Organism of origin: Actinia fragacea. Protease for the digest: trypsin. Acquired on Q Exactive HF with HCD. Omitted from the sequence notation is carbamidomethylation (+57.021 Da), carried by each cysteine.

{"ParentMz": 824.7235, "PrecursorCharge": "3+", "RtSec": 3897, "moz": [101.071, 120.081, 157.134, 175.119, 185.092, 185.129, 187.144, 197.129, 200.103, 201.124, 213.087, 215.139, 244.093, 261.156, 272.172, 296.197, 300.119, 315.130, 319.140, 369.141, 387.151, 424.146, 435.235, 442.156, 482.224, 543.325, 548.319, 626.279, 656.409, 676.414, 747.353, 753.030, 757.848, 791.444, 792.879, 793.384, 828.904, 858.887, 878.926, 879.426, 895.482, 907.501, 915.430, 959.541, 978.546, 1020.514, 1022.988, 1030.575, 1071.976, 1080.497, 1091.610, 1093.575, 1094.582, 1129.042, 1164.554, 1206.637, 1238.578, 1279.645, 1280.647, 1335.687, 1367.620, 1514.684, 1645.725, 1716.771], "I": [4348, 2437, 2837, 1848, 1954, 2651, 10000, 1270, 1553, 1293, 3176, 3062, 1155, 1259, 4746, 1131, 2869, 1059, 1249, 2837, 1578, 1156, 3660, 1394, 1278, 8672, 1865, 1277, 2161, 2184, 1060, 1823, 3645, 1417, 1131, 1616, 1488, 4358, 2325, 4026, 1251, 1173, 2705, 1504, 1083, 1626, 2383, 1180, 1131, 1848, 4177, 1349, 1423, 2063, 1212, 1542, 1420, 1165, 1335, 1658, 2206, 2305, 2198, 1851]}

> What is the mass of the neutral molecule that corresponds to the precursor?
Mass (neutral) 2471.149 Da, computed as (m/z − 1.00728) × 3.

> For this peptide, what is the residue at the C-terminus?
The residue is arginine (R).

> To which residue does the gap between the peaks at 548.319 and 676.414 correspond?
Difference 128.095, in line with lysine (K) (residue mass 128.095).

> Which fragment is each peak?
y1 175.119
y2 272.172
y3 435.235
y4 548.319
y5 676.414
y6 791.444
y8 1020.514
y9 1238.578
y10 1367.620
y11 1514.684
y11 2+ 757.848
y12 1645.725
y13 1716.771
y13 2+ 858.887
y14 2+ 915.430
y17 2+ 1080.497
b2 185.129
y17-NH3 2+ 1071.976
b6-NH3 626.279
a2 157.134
internal AQD 315.130
immonium Q 101.071
immonium F 120.081

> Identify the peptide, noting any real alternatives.
IAQDNTLAMFEW[Dioxidation]NDDKLYPR
Match confidence: 90%
Other candidates: none

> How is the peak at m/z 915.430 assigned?
That peak, m/z 915.430, is y14 2+: the last 14 residues (LAMFEWNDDKLYPR), charge 2+.